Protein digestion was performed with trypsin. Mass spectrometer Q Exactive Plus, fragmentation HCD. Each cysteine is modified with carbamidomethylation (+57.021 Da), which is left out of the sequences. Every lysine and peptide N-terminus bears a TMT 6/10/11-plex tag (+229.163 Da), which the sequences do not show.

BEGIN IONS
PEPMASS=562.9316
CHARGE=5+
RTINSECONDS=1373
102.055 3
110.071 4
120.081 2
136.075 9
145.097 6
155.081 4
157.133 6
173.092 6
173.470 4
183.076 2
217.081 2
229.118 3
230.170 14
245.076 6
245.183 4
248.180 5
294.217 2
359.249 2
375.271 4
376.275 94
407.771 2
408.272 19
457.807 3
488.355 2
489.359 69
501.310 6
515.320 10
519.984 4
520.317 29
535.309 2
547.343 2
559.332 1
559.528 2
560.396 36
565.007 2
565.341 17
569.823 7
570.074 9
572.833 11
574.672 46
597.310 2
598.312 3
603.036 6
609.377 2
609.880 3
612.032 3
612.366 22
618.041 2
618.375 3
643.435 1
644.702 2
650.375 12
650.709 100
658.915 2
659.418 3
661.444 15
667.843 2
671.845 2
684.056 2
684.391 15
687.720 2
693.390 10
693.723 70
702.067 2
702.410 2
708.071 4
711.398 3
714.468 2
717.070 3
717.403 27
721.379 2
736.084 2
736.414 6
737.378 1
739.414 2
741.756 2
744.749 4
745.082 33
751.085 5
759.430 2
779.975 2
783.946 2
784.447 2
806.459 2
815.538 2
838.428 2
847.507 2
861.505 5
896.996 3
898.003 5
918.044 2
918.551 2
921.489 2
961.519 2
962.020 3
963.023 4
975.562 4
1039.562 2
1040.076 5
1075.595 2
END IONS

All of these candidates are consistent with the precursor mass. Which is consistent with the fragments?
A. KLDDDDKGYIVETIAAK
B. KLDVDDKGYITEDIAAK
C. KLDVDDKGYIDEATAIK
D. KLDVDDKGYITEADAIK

Choose C, KLDVDDKGYIDEATAIK.

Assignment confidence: 99%
Peak identities: 650.709 = b11 3+; 376.275 = y1; 693.723 = b12 3+; 489.359 = y2; 574.672 = b9 3+; 560.396 = y3; 520.317 = b8 3+; 717.403 = b13 3+; 612.366 = b10 3+; 408.272 = b3 2+; 661.444 = y4; 230.170 = intact tag; 572.833 = b6 2+; 515.320 = b5 2+; 136.075 = imm. Y; 173.092 = internal AT; 245.076 = internal DE; 145.097 = internal AT-CO; 501.310 = b7 3+; 861.505 = b9 2+; 751.085 = b14 3+; 1040.076 = b12 2+; 975.562 = b11 2+; 245.183 = y2 2+; 155.081 = internal AT-H2O; 457.807 = b4 2+; 229.118 = internal LD; 102.055 = imm. E; 559.528 = precursor-NH3 5+; 918.551 = b10 2+ isotope; 217.081 = internal DE-CO; 714.468 = y5-H2O; 1075.595 = b13 2+; 918.044 = b10 2+; 779.975 = b8 2+; 359.249 = y1-NH3; 294.217 = b1 2+; 815.538 = b3; 643.435 = y4-H2O; 559.332 = precursor-H2O 5+